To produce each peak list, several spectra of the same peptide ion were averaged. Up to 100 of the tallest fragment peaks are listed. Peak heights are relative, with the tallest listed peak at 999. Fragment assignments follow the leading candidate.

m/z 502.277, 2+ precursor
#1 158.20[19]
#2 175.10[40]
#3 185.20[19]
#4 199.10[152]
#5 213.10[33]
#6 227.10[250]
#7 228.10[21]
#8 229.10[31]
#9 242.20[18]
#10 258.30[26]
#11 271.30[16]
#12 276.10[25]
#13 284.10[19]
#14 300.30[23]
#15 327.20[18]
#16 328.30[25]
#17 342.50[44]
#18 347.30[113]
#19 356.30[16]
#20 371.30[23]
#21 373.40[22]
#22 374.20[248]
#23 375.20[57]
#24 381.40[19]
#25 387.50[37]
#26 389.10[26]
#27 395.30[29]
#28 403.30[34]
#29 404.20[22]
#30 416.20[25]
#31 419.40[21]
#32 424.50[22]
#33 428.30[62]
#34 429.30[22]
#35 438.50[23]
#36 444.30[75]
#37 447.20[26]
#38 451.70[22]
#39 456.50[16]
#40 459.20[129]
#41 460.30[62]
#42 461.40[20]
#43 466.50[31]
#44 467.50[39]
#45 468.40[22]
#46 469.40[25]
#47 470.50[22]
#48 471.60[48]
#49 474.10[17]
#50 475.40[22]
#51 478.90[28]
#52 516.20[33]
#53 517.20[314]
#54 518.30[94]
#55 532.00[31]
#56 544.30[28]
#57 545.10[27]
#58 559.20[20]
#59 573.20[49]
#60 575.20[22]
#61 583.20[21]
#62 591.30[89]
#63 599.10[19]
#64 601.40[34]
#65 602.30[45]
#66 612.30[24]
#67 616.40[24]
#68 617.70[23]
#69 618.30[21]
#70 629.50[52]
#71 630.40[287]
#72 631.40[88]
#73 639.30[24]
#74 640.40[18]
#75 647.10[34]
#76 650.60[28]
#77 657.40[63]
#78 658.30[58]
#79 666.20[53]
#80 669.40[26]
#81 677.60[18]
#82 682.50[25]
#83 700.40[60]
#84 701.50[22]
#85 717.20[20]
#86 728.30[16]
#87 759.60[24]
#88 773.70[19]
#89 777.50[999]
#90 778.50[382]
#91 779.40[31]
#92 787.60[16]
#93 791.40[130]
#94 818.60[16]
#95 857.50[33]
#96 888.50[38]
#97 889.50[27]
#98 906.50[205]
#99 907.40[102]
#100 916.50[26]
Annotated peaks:
| m/z | ion |
|---|---|
| 276.10 | y2 +EK |
| 347.30 | y3 +A |
| 517.20 | y5 +GI |
| 630.40 | y6 +I |
| 777.50 | y7 +F |
| 906.50 | y8 +E |
| 227.10 | b2 +PE |
| 374.20 | b3 +F |
| 544.30 | b5 +IG |
| 657.40 | b6 +I |
| 857.50 | b8 +AE |
| 888.50 | y8-H2O |
| 199.10 | a2 |
| 459.20 | a4 |
| 375.20 | b3 M+1 |
| 518.30 | y5 M+1 |
| 631.40 | y6 M+1 |
| 778.50 | y7 M+1 |
| 907.40 | y8 M+1 |
Peptide candidates:
  PEFIGIAEK [confident]
PTMs: none
Explained intensity: 59%
Stretches of unproven order: none

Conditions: Sampled organism(s): Escherichia coli. The fragmentation method was CID. Fragment masses are of low resolution, good to about 0.5 m/z.